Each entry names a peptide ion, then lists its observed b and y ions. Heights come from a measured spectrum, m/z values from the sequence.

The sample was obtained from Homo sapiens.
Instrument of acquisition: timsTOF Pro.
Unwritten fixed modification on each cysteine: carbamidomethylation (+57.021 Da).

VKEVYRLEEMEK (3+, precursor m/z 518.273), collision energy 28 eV
228.171 58 b2
276.155 65 y2
357.213 52 b3
407.196 47 y3
444.769 70 b7++
536.238 68 y4
598.803 58 y9++
639.332 57 b10++
663.324 100 y10++
727.371 57 y11++
778.365 33 y6
934.466 27 y7

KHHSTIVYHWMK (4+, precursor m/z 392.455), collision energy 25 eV
296.154 59 b5++
403.220 80 b3
464.233 100 y3
490.252 72 b4
591.300 71 b5
601.292 40 y4
764.355 25 y5
803.452 75 b7
863.423 46 y6
966.516 42 b8

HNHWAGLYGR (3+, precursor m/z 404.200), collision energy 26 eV
389.168 57 b3
395.204 100 y3
508.288 95 y4
565.309 10 y5
636.346 96 y6
816.390 65 b7

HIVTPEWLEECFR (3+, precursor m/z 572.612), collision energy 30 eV
251.150 37 b2
350.219 26 b3
432.224 44 b7++
451.266 46 b4
482.218 32 y3
611.261 100 y4
677.362 67 b6
740.303 87 y5
853.387 43 y6
863.441 29 b7
1039.467 43 y7

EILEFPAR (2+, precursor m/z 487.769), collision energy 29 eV
243.134 33 b2
343.209 37 y3
490.277 100 y4
619.320 53 y5
732.404 50 y6
845.488 26 y7

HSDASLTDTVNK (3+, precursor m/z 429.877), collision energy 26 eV
225.098 77 b2
261.156 56 y2
339.177 72 y6++
340.125 47 b3
411.162 27 b4
461.272 60 y4
498.194 98 b5
576.299 44 y5
677.346 100 y6

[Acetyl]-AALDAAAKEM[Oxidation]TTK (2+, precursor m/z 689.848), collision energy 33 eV
298.176 62 b3
413.203 7 b4
484.240 55 b5
555.277 89 b6
625.286 16 y5
626.314 56 b7
754.409 68 b8
824.418 100 y7
895.455 13 y8
1081.519 6 y10
1194.604 49 y11

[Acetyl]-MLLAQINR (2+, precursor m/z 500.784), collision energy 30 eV
287.142 53 b2
402.246 44 y3
530.305 56 y4
601.342 100 y5
712.406 75 b6
714.426 44 y6
827.510 19 y7

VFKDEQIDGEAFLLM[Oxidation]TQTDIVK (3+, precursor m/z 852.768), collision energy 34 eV
246.181 100 y2
359.265 53 y3
375.239 61 b3
474.292 63 y4
490.266 42 b4
532.786 46 y9++
575.340 27 y5
589.328 52 y10++
616.793 33 b11++
619.309 48 b5
662.863 56 y11++
690.328 83 b12++
703.398 32 y6
746.870 45 b13++
747.367 52 b6
804.446 30 y7
848.927 77 y15++
860.451 32 b7
927.453 47 b16++
951.482 44 y8
975.478 32 b8
991.482 70 b17++
1032.500 6 b9
1064.566 27 y9
1161.542 43 b10
1177.650 20 y10
1229.115 57 y21++
1232.579 30 b11
1324.718 34 y11

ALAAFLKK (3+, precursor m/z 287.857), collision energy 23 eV
275.208 77 y2
388.292 100 y3
535.360 69 y4
606.397 30 y5
677.434 35 y6

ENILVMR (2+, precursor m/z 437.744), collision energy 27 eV
244.093 35 b2
306.159 16 y2
357.177 26 b3
405.228 41 y3
518.312 100 y4
631.396 20 y5
745.439 17 y6

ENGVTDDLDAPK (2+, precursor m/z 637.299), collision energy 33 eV
244.093 100 b2
244.166 78 y2
315.203 35 y3
430.230 63 y4
543.314 28 y5
658.341 81 y6
773.368 58 y7
874.415 97 y8
973.484 53 y9
1030.505 58 y10

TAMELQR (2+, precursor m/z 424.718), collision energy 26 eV
304.133 15 b3
416.262 60 y3
433.175 6 b4
545.304 85 y4
676.345 100 y5
747.382 29 y6